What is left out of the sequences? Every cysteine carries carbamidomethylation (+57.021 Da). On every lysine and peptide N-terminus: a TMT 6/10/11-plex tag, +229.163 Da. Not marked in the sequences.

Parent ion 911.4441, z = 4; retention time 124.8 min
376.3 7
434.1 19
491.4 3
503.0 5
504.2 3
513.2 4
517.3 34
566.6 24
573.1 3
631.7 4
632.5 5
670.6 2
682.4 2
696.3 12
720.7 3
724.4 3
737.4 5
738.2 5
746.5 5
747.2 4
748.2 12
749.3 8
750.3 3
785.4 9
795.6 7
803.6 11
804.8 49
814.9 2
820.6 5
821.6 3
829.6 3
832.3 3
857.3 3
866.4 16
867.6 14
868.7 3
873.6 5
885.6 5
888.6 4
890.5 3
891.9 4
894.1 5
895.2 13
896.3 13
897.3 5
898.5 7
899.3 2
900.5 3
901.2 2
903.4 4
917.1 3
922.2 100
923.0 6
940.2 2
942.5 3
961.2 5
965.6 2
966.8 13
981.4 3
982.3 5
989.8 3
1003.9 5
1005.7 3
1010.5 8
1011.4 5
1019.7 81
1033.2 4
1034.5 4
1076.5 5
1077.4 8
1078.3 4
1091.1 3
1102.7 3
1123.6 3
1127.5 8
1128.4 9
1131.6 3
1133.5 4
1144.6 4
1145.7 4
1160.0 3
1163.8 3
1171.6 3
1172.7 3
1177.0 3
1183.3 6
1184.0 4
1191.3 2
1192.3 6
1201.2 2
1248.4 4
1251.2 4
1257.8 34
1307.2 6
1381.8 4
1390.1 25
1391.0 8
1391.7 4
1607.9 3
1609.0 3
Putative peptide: ELFEFHVMQTDPNWSNFFYDPQQHK (confidence 99%)
Mods: only the fixed ones
Theoretical neutral mass: 3641.7444 Da
Matched intensity: 21%
Backbone bonds with an ion: 12 of 24
Neutral mass: 3641.747 Da
Fragment assignments: y1 (376.3), y5 2+ (434.1), y2 (513.2), b6 2+ (517.3), b7 2+ (566.6), b9 2+ (696.3), b4 (748.2), b11 2+ (803.6), y5 (866.4), b5 (895.2), y6 (981.4), y15 2+ (1076.5), y7-NH3 or y16 2+ (1127.5), b7 (1131.6), y7 (1144.6)

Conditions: The sample was taken from Mus musculus. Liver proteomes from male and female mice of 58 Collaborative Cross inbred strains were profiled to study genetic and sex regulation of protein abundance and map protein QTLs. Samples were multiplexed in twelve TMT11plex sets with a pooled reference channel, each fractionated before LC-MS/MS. Recorded for this sample: material: liver; strain: Collaborative Cross inbred strains (mixed); mixed: 10 Collaborative Cross mice of both sexes plus pooled reference channel. Digestion protease: trypsin. Recorded with CID fragmentation (instrument: Orbitrap Fusion Lumos). The fragment scans are low resolution (about ±0.5 m/z).